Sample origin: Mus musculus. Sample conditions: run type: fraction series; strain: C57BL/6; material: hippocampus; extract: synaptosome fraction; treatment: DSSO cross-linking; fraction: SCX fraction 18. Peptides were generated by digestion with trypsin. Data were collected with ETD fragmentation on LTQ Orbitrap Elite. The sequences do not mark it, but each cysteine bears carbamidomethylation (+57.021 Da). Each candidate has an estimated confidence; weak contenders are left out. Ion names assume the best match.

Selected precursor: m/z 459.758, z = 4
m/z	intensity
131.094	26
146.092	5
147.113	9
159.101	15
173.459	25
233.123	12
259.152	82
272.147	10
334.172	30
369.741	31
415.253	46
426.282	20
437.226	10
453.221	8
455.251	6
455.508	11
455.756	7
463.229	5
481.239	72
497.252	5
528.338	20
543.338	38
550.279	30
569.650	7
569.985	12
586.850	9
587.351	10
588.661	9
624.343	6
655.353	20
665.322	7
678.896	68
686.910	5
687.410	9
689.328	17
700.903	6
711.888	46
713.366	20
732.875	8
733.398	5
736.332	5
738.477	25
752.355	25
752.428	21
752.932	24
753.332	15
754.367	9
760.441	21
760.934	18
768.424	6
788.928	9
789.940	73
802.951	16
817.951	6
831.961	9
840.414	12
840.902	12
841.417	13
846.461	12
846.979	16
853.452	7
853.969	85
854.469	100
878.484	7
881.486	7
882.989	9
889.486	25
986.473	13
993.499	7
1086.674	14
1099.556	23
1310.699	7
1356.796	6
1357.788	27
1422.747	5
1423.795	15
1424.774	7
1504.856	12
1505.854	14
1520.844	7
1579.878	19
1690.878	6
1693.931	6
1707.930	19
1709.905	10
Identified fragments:
131.09	z1
146.09	c2
147.11	y1
233.12	c3
259.15	z2
334.17	c4
369.74	z6^2+
415.25	z3
426.28	z7^2+
481.24	c5
528.34	z4
543.34	z9^2+
550.28	c11^2+
569.65	c16^3+
569.99	c16^3+ 13C
586.85	z10^2+
587.35	z10^2+ 13C
655.35	c13^2+
665.32	c7
678.90	z12^2+
711.89	c14^2+
738.48	z6
752.36	c8
752.43	z13^2+
752.93	z13^2+ 13C
789.94	c15^2+
802.95	z14^2+
846.46	z15^2+
853.97	c16^2+
854.47	c16^2+ 13C
986.47	c10
1086.67	z9+H
1099.56	c11
1356.80	z12
1357.79	z12+H
1504.86	z13+H
1505.85	z13+H 13C
Putative peptide: GASTFSPSHPLLPLRQK
How sure: near certain
Calculated monoisotopic mass: 1835.0054 Da
Explained intensity: 68%
Backbone bonds with an ion: 12 of 16
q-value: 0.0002
Source protein: Calmodulin-regulated spectrin-associated protein 1 (Camsap1, A2AHC3)
Protein positions: 410-426
Species: Mus musculus